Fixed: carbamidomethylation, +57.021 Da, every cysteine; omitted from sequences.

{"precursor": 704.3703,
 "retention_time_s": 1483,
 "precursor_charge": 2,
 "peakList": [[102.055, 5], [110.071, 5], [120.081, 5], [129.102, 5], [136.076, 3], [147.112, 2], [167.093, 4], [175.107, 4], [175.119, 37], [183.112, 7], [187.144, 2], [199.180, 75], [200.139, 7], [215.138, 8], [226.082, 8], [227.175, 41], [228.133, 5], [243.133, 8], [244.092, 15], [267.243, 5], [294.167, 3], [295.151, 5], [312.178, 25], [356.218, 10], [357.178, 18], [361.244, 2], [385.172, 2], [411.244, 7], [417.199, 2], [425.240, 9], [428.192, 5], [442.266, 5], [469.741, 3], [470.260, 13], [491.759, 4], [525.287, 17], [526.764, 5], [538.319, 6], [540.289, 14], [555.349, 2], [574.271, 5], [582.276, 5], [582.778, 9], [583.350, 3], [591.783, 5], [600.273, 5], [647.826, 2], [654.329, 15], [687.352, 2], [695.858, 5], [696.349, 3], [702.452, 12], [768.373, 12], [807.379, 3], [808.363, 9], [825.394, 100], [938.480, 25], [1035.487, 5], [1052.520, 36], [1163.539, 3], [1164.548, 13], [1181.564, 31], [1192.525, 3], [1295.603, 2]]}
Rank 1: LLENLGNENVHR
Probability: 0.99
Close rivals: -
Mods: none
Calculated monoisotopic mass: 1406.7266 Da
Error: -0.4 ppm
Protein: Importin subunit beta-1 (KPNB1, Q14974)
Location: 696-707
Organism: Homo sapiens
Neutral mass: 1406.726 Da
Identified fragments: Imm-E at 102.055, Imm-H at 110.071, y1 at 175.119, a2 at 199.180, int NL-CO at 200.139, int LE-CO at 215.138, int EN-H2O at 226.082, b2 at 227.175, int NL at 228.133, int LE at 243.133, int EN at 244.092, y2-H2O at 294.167, y2-NH3 at 295.151, y2 at 312.178, b3 at 356.218, int LEN at 357.178, y3 at 411.244, a4 at 442.266, y8++ at 469.741, b4 at 470.260, y4 at 525.287, y9++ at 526.764, a5 at 555.349, y10-H2O++ at 582.276, b5 at 583.350, y11++ at 647.826, y5 at 654.329, precursor-NH3++ at 695.858, y6 at 768.373, y7-H2O at 807.379, y7-NH3 at 808.363, y7 at 825.394, y8 at 938.480, y9-NH3 at 1035.487, y9 at 1052.520, y10 at 1181.564

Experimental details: Material from Homo sapiens was analysed. The sample: run type: fraction series; strain: MHCC97H; material: cells; health: hepatocellular carcinoma; method: Q Exactive, data-dependent LC-MS/MS. Ions fragmented via HCD.